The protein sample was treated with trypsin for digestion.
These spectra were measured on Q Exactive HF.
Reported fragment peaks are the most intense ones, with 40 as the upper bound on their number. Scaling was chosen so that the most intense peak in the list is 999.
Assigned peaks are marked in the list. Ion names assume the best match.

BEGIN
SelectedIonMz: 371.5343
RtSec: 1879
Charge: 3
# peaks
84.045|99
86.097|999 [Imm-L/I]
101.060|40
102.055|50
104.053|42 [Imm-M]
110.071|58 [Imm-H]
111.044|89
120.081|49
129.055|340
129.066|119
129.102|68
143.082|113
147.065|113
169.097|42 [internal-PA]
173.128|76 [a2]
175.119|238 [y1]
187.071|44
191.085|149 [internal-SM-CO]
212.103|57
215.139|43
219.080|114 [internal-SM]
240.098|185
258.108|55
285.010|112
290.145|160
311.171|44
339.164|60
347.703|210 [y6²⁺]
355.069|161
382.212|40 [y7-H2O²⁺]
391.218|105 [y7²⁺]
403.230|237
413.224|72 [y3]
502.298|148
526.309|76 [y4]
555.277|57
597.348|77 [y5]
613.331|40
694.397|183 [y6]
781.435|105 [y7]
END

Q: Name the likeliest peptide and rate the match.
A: ISMSPALHTR
Est. probability: 99%

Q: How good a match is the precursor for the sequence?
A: The calculated value is m/z 371.5342, and the resulting error is +0.2 ppm.

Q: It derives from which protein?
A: Nucleoporin 210 (NUP210, F1MPW7), residues 1381 to 1390.

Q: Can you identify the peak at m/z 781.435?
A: The ion y7 gives the peak at m/z 781.435; it corresponds to the last 7 residues (SPALHTR), charge 1+.